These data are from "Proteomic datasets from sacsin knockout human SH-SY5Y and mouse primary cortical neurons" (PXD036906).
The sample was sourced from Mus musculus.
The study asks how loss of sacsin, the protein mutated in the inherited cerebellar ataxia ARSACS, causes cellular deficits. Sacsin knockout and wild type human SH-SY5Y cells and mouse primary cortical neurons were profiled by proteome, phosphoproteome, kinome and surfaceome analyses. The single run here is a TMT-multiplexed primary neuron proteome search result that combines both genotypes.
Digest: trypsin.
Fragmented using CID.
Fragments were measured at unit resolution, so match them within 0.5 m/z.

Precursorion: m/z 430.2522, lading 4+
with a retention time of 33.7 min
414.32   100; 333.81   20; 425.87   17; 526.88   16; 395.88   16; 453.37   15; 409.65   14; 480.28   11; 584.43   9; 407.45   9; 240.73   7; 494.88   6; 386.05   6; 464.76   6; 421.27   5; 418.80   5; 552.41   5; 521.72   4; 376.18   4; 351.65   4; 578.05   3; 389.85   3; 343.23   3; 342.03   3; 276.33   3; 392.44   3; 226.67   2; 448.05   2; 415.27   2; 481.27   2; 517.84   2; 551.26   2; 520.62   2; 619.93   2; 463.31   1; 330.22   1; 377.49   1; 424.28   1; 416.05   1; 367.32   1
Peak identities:
b4++ 333.81
b1 343.23
y1 376.18
y3++ 395.88
b5++ 407.45
precursor-H2O++++ 425.87
y4++ 453.37
b6++ 464.76
b2 480.28
b2 isotope 481.27
y5++ 526.88
y6++ 584.43
Best match: [TMT6plex]-IHADM[Oxidation]DGK[TMT6plex]K[TMT6plex] (0.99)
Modifications: a TMT 6/10/11-plex tag on the N-terminus, oxidation on M5, a TMT 6/10/11-plex tag on K8 and a TMT 6/10/11-plex tag on K9 | Formula: C66[13C]12H131N16[15N]3O21S | Calculated monoisotopic mass: 1716.9801 Da | Share of listed intensity explained: 40% | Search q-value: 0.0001 | From protein: PH and SEC7 domain-containing protein 3 (Psd3, Q2PFD7) | Location: 785-793 | Organism: Mus musculus | Observed mass: 1716.980 Da | Order not fixed by the main ion series: G7-K8